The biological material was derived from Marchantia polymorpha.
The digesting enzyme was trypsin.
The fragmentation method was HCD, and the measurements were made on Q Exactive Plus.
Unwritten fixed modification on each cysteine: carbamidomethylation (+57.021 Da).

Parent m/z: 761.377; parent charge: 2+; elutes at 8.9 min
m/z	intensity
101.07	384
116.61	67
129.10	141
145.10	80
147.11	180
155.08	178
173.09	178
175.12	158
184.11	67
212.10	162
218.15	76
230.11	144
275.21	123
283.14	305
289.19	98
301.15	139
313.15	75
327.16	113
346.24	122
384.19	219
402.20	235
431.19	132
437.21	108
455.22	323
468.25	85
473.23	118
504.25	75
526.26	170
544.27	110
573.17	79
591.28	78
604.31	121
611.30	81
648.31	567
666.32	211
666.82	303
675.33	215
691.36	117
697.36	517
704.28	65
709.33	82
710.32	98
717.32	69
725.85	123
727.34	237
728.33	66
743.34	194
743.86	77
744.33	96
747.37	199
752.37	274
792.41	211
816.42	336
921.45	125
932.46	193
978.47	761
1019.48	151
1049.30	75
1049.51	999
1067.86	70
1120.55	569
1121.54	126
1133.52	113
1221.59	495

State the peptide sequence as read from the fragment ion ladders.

Precursor: m/z 761.377; charge: 2+; neutral mass: 1520.739 Da.

y series read C-terminus first; origin at water plus a proton (19.018):
y1 147.11: +128.09 = K
y2 275.21: +128.10 = K
y3 346.24: +71.03 = A
y? 691.36: +345.12 = residues left unassigned
y? 792.41: +101.05 = T
y? 921.45: +129.04 = E
y? 978.47: +57.02 = G
y? 1049.51: +71.04 = A
y? 1120.55: +71.04 = A
y? 1221.59: +101.04 = T
Whole peptide (MH+) minus the last y ion: 300.16 = residues left unassigned

b series | from N-terminus | start H+ (1.007):
b2 173.09: +172.08 = a gap that may be A + T (this step gives no order)
b3 301.15: +128.06 = Q
b4 402.20: +101.05 = T
b5 473.23: +71.03 = A
b6 544.27: +71.04 = A

Result: [gap 172.08]QTAAGET[gap 345.12]AKK, incomplete where a mass is shown.

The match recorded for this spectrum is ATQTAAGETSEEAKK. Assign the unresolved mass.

- AT: calculated 172.085, observed 172.08
- SEE: calculated 345.117, observed 345.12
Total: 1520.732 Da calculated, 1520.739 Da from the precursor.

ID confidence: confident
Peak annotations: 1049.51 (y10); 978.47 (y9); 1120.55 (y11); 1221.59 (y12); 101.07 (immonium Q); 455.22 (b5-H2O); 283.14 (b3-H2O); 666.82 (y13-NH3^2+); 752.37 (precursor-H2O^2+); 402.20 (b4); 384.19 (b4-H2O); 675.33 (y13^2+); 666.32 (y13-H2O^2+); 792.41 (y7); 147.11 (y1); 173.09 (b2); 155.08 (b2-H2O); 526.26 (b6-H2O); 212.10 (int. TQ-H2O); 230.11 (int. TQ); 129.10 (y1-H2O); 301.15 (b3); 921.45 (y8); 275.21 (y2); 725.85 (y14^2+); 346.24 (y3); 473.23 (b5); 691.36 (y6); 544.27 (b6); 611.30 (y12^2+); 145.10 (a2)
Probable second peptide in the scan: NGGCNSGQVGSGTGNR, charge 2, m/z 761.33; its peaks: 175.12 (y1); 504.25 (y5); 591.28 (y6); 648.31 (y7); 747.37 (y8); 1019.48 (y11)